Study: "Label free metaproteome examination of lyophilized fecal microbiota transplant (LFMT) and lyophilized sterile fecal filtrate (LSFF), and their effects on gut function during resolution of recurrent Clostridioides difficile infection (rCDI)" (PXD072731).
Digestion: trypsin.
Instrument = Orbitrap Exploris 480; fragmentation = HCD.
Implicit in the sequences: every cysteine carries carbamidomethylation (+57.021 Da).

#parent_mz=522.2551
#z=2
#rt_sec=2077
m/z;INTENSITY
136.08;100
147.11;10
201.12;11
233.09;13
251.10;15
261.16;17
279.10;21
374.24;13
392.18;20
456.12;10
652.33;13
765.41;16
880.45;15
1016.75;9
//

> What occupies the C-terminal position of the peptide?
Lysine (K).

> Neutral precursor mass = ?
1042.496 Da. Working: subtract the proton mass 1.00728 from the m/z, then multiply by 2.

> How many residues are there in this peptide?
8 residues.

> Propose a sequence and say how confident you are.
YDIYDLNK
Reliability: high, 99%

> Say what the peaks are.
ion	m/z
immonium Y	136.08
y1+	147.11
a2+	251.10
y2+	261.16
b2+	279.10
y3+	374.24
b3+	392.18
y5+	652.33
y6+	765.41
y7+	880.45